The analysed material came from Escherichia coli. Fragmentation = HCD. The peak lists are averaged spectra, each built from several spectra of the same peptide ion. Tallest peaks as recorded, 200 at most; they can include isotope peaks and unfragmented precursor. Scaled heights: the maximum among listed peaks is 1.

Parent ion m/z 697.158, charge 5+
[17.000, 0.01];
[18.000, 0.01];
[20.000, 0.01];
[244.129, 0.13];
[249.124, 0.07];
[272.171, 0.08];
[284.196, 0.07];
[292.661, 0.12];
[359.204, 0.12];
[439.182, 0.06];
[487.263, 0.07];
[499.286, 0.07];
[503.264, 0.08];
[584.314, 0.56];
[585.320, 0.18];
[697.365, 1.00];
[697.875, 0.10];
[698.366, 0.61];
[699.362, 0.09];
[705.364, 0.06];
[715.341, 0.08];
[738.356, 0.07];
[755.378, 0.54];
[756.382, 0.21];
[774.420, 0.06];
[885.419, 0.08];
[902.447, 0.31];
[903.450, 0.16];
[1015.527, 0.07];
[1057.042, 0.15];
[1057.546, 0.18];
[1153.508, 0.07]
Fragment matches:
m/z 272.171: y2 +PR
m/z 359.204: y3 +S
m/z 487.263: y4 +Q
m/z 584.314: y5 +P
m/z 292.661: y5(2+)
m/z 755.378: y7 +GN
m/z 902.447: y8 +F
m/z 1015.527: y9 +L
m/z 774.420: b7
m/z 1057.042: b19(2+)
m/z 738.356: y7-NH3
m/z 885.419: y8-NH3
m/z 585.320: y5 M+1
m/z 756.382: y7 M+1
m/z 903.450: y8 M+1
m/z 1057.546: b19(2+) M+1
ID: HVSTHVIFLHQGKIEEEGAPEQLFGNPQSPR
Confidence in the match: 0.90
PTMs: none; Molecular formula: C155H237N45O47; Calculated monoisotopic mass: 3480.7538 Da; Matched intensity: 54%